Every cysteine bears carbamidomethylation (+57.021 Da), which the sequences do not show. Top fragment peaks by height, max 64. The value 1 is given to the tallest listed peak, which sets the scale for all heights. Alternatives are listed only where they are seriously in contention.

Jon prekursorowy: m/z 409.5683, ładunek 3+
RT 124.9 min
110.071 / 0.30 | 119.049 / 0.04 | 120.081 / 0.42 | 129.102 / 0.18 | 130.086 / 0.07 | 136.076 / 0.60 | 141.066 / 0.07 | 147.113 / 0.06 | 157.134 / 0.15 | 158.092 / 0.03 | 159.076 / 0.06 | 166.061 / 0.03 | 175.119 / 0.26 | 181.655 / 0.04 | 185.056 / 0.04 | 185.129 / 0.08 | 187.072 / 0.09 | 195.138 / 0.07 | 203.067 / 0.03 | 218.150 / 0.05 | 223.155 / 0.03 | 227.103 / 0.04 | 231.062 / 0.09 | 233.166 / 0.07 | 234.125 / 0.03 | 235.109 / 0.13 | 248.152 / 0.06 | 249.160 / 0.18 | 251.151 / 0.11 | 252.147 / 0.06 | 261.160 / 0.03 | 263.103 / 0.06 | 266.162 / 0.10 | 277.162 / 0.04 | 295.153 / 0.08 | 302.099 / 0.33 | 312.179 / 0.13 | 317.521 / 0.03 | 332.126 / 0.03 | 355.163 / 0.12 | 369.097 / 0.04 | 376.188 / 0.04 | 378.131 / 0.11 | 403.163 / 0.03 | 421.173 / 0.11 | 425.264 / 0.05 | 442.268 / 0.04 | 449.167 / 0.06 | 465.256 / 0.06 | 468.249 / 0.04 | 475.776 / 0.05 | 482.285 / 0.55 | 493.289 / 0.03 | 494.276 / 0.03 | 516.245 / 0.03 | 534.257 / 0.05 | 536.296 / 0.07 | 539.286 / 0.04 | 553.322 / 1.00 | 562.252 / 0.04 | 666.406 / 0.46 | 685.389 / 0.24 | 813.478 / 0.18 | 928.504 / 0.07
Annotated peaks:
- y(1), 147.113
- y(2), 218.150
- y(6), 685.389
- y(7), 813.478
- y(8)²⁺, 475.776
- y(8)³⁺, 317.521
- y(1)-H2O, 129.102
- y(1)-NH3, 130.086
- y(4)-NH3, 442.268
- a(2), 249.160
- PEQ internal, 355.163
- PEQL internal, 468.249
- PEQLA internal, 539.286
- imm. H, 110.071
- imm. Y, 136.076
Best candidate: YLHKPEQLAK
Posterior probability: 0.99
PTMs: none; Matched intensity: 28%; Backbone bonds with an ion: 5 of 9; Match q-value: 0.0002; Protein's organism: Mycobacterium tuberculosis; Residues whose order the peaks leave open: Y1-L2, P5-L8
Likely co-fragmented peptide: IADDFLAGLHR (3+), giving y(1) 175.119, b(2) 185.129, y(2) 312.179, y(3) 425.264, y(4) 482.285, y(5) 553.322, b(5) 562.252, y(6) 666.406, y(8) 928.504

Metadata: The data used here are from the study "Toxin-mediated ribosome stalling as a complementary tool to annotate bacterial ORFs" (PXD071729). The sample originates from Mycobacterium tuberculosis H37Rv. Proteins were digested with trypsin. MS instrument: Orbitrap Eclipse.